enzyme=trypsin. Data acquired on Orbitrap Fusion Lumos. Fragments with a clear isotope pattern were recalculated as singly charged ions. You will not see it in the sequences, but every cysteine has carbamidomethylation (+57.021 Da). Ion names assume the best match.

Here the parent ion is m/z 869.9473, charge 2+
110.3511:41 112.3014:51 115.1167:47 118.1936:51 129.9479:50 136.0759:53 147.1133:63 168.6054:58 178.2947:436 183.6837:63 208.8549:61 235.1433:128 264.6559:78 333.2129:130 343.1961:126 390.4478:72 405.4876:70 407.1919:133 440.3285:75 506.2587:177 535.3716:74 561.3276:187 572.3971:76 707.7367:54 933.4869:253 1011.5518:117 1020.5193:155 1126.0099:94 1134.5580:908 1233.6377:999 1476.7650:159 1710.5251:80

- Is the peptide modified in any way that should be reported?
  Yes. To report: deamidation on N14.

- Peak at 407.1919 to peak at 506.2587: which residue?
  gap=99.0668; residue=valine (V); residue mass=99.0684

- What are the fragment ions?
  y(12)+ 1233.6377; y(11)+ 1134.5580; y(9)+ 933.4869; y(5)+ 561.3276; b(5)+ 506.2587; y(15)+ 1476.7650; y(10)+ 1020.5193; b(4)+ 407.1919; y(3)+ 333.2129; a(2)+ 235.1433; int SGVV 343.1961; y(1)+ 147.1133; immonium Y 136.0759

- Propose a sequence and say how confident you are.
  VYSGVVNSGDTVLN(deam)SVK, probability 0.98

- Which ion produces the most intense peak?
  The peak at m/z 1233.6377 comes from y(12)+, that is, the last 12 residues (VNSGDTVLNSVK), charge 1+.

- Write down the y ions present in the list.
  y1, y3, y5, y9, y10, y11, y12 and y15.